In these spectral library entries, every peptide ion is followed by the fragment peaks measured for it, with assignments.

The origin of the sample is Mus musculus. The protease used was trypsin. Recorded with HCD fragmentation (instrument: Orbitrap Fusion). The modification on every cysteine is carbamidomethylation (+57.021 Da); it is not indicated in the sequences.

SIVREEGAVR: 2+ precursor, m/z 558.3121
110.070 77
112.087 9 imm. R-NH3
129.102 48
130.086 18
136.075 9
144.065 9
147.112 28
158.092 24 y1-NH3
173.128 86 a2
173.437 22
175.118 100 y1
186.122 9
201.123 40 b2
204.133 17
209.099 13
227.103 9
237.085 10
239.151 10
255.097 14
257.161 13 y2-NH3
261.156 37
313.187 8
330.126 8
332.194 40
358.118 44
401.160 9
402.244 34 y4
404.230 11
407.704 28
420.152 19
429.150 13
431.179 8
438.155 9
445.276 13
447.764 21
486.174 9
531.292 19 y5
541.281 9
543.301 11
548.758 8
549.290 20
549.801 20 precursor-NH3 2+
564.255 44
565.267 8
618.323 8
642.318 13 y6-H2O
660.331 39 y6
670.303 30
677.339 53
686.410 33
701.359 8
714.383 15 b6
715.368 9
756.384 8
757.446 24
771.403 13 b7
783.389 13
799.404 30 y7-NH3
814.418 41
842.436 46 b8
876.396 16
898.475 46 y8-NH3
913.514 42 a9
941.506 27 b9
Chance of being right: 99%